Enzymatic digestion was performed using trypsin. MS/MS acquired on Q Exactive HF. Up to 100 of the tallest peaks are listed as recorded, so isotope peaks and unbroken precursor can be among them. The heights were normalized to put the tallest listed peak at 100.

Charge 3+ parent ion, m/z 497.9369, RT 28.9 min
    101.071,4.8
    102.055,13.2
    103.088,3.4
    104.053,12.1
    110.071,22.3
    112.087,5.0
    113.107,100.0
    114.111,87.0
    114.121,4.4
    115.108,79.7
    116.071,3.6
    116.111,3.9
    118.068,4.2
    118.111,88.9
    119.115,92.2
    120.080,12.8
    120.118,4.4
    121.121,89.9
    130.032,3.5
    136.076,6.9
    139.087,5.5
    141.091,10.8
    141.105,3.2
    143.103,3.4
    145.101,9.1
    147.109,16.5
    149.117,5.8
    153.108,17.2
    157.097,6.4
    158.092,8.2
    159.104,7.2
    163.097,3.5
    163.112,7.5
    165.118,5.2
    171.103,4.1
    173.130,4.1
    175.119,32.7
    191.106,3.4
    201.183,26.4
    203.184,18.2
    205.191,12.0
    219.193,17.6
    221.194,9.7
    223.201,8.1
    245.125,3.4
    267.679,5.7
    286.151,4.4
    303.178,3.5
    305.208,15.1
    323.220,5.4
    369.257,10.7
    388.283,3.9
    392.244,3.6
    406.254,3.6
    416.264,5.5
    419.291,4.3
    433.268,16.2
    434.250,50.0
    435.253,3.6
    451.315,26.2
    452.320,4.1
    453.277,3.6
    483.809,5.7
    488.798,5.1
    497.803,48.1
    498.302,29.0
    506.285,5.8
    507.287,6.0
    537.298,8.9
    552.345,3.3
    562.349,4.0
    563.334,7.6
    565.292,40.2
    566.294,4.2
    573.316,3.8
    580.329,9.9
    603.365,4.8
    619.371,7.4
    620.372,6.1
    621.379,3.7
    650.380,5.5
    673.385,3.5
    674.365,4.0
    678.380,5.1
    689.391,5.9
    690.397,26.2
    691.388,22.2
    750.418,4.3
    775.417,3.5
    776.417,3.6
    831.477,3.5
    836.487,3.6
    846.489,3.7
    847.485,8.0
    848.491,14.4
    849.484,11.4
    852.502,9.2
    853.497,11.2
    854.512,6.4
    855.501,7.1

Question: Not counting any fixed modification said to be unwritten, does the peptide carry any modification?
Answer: Yes, report an iTRAQ 8-plex tag on the N-terminus, oxidation on M6 and an iTRAQ 8-plex tag on K7.

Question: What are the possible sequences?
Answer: [iTRAQ8plex]-EMIESM[Oxidation]K[iTRAQ8plex] (fairly high)

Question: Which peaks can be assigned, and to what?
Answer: 102.055 (Imm-E), 104.053 (Imm-M), 113.107 (reporter), 114.111 (reporter), 114.121 (reporter), 115.108 (reporter), 116.111 (reporter), 118.111 (reporter), 119.115 (reporter), 120.118 (reporter), 121.121 (reporter), 406.254 (a1), 434.250 (b1), 435.253 (b1 isotope), 451.315 (y1), 452.320 (y1 isotope), 537.298 (a2), 565.292 (b2), 566.294 (b2 isotope), 650.380 (a3), 678.380 (b3)

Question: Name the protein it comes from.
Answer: NAD(P) transhydrogenase, mitochondrial (NNT, A0A452FLH3), residues 332 to 338; the same sequence is also encoded elsewhere (other genes: 4).